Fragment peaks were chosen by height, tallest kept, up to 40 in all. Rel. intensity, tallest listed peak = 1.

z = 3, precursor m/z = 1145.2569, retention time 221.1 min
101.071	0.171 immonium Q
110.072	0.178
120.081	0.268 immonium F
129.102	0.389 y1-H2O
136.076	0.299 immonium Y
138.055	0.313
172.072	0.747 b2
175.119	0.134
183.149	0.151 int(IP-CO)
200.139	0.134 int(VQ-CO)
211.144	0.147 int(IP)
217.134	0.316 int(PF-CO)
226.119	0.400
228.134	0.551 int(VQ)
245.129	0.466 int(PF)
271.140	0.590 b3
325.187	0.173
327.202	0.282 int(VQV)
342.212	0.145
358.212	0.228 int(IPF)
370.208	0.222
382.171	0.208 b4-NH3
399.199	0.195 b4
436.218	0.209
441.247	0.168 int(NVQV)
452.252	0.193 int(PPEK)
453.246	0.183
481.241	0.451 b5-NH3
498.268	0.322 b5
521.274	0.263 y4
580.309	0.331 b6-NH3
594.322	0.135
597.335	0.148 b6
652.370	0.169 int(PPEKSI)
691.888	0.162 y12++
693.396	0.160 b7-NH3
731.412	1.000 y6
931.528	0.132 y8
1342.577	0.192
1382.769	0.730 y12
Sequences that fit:
1. GNVQVVIPFLTESYSSSQDPPEKSIPIC(+57.02)TLK [0.90]
Mods: carbamidomethylation on C28; Formula: C153H245N37O50S; Monoisotopic mass: 3432.7487 Da; Mass error: +0.1 ppm; Explained intensity: 80%; Cleavages seen: 9 of 30; Order not shown by the fragments: G1-N2, I7-D19, P20-K23, S24-I25, P26-I27, C28-K31

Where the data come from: The analysed material came from Homo sapiens. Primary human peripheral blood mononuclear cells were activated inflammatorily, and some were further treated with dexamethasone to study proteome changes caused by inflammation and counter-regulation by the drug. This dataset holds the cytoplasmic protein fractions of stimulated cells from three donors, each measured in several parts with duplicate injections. Digestion enzyme: trypsin. The experiment used HCD for fragmentation.